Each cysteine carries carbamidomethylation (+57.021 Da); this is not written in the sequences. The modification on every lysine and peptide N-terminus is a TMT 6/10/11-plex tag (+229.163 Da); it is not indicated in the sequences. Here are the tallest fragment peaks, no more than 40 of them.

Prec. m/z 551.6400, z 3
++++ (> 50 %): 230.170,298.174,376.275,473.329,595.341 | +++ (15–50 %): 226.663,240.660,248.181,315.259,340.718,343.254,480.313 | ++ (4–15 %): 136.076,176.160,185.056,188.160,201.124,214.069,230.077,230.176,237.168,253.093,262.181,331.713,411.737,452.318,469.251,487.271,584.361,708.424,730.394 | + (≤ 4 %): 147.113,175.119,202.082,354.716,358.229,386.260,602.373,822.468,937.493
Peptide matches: {"IHDINDNEPK": "99%"}
Modified residues: only the fixed ones | Calculated monoisotopic mass: 1651.8935 Da | Mass error: +2.8 ppm | Matched intensity: 78% | Order not shown by the fragments: none
Peak annotations: int. ND-CO = 202.082 | int. ND = 230.077 | whole tag = 230.170 | y2(2+) = 237.168 | b2(2+) = 240.660 | int. HD = 253.093 | b3(2+) = 298.174 | a1 = 315.259 | b1 = 343.254 | b4(2+) = 354.716 | y1 = 376.275 | b5(2+) = 411.737 | a2 = 452.318 | b6(2+) = 469.251 | y2 = 473.329 | b2 = 480.313 | y3-H2O = 584.361 | b3 = 595.341 | y3 = 602.373 | b4 = 708.424 | b5 = 822.468 | b6 = 937.493

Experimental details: In terms of species, the sample is from Mus musculus. Recorded for this sample: run type: fraction series; material: hippocampus; time: 12 months of age; extract: RIPA-insoluble fraction (8 M urea, 2% SDS); tmt mix: wild type and N40K transgenic; fraction: 33. The peptides result from digestion with trypsin. Data were collected with HCD fragmentation on Q Exactive HF.